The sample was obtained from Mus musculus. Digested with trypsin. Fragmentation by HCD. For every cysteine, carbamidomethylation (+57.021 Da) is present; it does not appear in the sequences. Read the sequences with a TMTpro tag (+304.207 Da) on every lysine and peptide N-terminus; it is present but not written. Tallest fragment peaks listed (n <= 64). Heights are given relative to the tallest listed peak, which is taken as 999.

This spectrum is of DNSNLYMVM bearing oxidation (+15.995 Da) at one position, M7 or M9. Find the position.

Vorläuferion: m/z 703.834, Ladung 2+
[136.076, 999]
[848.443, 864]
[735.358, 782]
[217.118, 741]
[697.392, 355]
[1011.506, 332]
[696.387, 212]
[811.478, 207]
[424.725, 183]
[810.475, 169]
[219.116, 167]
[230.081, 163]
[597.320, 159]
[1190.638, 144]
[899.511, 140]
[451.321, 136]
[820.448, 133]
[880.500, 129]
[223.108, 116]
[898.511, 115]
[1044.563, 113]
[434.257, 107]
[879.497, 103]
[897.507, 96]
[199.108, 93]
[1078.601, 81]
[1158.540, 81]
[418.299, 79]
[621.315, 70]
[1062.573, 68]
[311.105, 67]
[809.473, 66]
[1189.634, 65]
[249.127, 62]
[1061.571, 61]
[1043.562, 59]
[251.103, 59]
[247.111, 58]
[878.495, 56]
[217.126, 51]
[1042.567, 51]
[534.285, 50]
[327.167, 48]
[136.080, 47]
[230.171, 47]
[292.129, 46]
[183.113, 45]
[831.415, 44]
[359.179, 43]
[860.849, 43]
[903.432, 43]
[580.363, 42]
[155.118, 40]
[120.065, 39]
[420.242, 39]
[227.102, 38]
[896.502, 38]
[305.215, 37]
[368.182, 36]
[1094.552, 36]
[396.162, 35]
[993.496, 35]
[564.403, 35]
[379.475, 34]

DNSNLYM[Oxidation]VM, with M7 as the site. The ions y2+ at 249.127 and b7+ at 1158.540 fit M7 and not M9.

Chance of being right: 0.99
Explained peaks: 136.076 immonium Y, 249.127 y2+, 305.215 intact tag, 396.162 y3+, 420.242 b1+, 534.285 b2+, 621.315 b3+, 735.358 b4+, 820.448 a5+, 831.415 b5-NH3+, 848.443 b5+, 993.496 b6-H2O+, 1011.506 b6+, 1158.540 b7+